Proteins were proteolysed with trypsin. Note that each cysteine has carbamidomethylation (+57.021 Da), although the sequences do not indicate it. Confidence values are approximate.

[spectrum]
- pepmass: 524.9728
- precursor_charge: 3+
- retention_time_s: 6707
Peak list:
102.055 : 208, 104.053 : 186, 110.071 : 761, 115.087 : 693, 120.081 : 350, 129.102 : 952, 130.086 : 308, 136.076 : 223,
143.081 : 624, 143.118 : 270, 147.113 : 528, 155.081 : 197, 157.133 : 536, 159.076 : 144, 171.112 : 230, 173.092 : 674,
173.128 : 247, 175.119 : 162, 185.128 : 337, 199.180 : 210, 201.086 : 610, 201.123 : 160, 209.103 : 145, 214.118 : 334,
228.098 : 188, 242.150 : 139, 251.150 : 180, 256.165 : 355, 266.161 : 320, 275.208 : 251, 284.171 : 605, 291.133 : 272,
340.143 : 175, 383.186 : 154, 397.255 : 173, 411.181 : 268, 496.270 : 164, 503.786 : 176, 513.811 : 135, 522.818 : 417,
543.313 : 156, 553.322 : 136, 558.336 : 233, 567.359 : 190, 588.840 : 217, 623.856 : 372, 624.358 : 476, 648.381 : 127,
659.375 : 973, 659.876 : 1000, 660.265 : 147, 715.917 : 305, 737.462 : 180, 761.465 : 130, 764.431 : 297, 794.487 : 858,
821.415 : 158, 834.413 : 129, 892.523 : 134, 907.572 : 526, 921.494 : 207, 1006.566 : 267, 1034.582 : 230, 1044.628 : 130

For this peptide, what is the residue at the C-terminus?
K, that is, lysine.

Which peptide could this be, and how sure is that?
{"AAIAMAHLGGIGIIHK": "near certain, 99%"}

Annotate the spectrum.
659.876 (y13 2+ iso1), 659.375 (y13 2+), 129.102 (y1-H2O), 794.487 (y8), 110.071 (immonium H), 115.087 (a2), 143.081 (b2), 284.171 (y2), 157.133 (int(AI-CO)), 147.113 (y1), 907.572 (y9), 624.358 (y12 2+ iso1), 522.818 (y10 2+), 623.856 (y12 2+), 256.165 (b3), 185.128 (int(AI)), 266.161 (y2-H2O), 130.086 (y1-NH3), 715.917 (y14 2+), 143.118 (int(LG-CO)), 411.181 (int(AMAH)), 558.336 (y11 2+), 171.112 (int(LG)), 567.359 (y5), 104.053 (immonium M), 737.462 (y7), 251.150 (int(HL)), 340.143 (int(MAH)), 397.255 (y3), 209.103 (int(AH)), 1044.628 (y10)

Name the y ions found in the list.
y1, y2, y3, y5, y7, y8, y9, y10, y11, y12, y13 and y14.